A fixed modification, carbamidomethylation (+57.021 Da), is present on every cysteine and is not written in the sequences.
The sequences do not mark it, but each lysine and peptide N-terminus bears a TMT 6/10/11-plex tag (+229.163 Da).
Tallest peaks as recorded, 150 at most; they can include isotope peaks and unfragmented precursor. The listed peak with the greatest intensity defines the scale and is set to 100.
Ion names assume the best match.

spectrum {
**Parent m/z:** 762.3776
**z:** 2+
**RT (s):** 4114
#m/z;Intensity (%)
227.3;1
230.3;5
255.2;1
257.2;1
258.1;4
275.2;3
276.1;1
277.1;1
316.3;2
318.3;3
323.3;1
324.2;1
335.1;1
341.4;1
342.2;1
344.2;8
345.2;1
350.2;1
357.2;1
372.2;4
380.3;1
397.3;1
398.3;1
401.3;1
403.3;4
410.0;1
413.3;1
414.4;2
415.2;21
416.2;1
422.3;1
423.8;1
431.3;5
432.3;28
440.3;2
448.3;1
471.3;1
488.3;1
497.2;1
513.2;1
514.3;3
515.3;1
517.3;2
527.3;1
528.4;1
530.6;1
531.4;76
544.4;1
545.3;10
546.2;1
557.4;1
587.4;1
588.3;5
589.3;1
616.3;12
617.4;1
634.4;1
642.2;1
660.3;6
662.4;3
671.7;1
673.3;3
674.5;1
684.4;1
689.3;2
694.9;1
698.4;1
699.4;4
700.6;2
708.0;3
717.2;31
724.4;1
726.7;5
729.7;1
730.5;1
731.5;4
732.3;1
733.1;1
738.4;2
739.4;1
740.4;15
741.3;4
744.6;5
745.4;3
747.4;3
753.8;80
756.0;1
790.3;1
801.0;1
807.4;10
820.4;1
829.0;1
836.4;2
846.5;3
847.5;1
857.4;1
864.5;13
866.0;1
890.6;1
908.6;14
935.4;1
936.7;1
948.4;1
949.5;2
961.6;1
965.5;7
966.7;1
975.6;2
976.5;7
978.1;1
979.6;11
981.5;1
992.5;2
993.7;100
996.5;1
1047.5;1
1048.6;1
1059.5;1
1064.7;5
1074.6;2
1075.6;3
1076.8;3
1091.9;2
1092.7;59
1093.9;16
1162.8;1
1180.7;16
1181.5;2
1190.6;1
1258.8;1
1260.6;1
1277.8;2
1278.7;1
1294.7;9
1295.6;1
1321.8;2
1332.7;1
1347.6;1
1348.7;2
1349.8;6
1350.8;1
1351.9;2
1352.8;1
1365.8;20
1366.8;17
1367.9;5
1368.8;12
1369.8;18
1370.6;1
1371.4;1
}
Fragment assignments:
mz,ion
432.3,y3
531.4,y4
807.4,y6
908.6,y7
979.6,y8
1180.7,y10
344.2,b1
431.3,b2
545.3,b3
616.3,b4
717.2,b5
864.5,b6
993.7,b7
1092.7,b8
1349.8,b10
318.3,y2-NH3
415.2,y3-NH3
514.3,y4-NH3
699.4,b5-H2O
846.5,b6-H2O
976.5,b7-NH3
316.3,a1
403.3,a2
517.3,a3
588.3,a4
965.5,a7
1064.7,a8
753.8,precursor-H2O++
416.2,y3-NH3 M+1
515.3,y4-NH3 M+1
546.2,b3 M+1
617.4,b4 M+1
847.5,b6-H2O M+1
1093.9,b8 M+1
1181.5,y10 M+1
1350.8,b10 M+1
Putative peptide: NSNATFEVPCR
Estimated confidence: very strong, 99%
Monoisotopic mass: 1522.7401 Da; Matched intensity: 70%; Cleavages seen: 9 of 10; Species: Paratrimastix pyriformis; Precursor neutral mass: 1522.741 Da; Order taken from the database: P9-C10

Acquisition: Species: Paratrimastix pyriformis. Sample details: material: cells; tmt channels: differential centrifugation subcellular fractions (LOPIT). The proteins underwent trypsin digestion. Instrument: Orbitrap Fusion; fragmentation: CID. The fragment scans are low resolution (about ±0.5 m/z).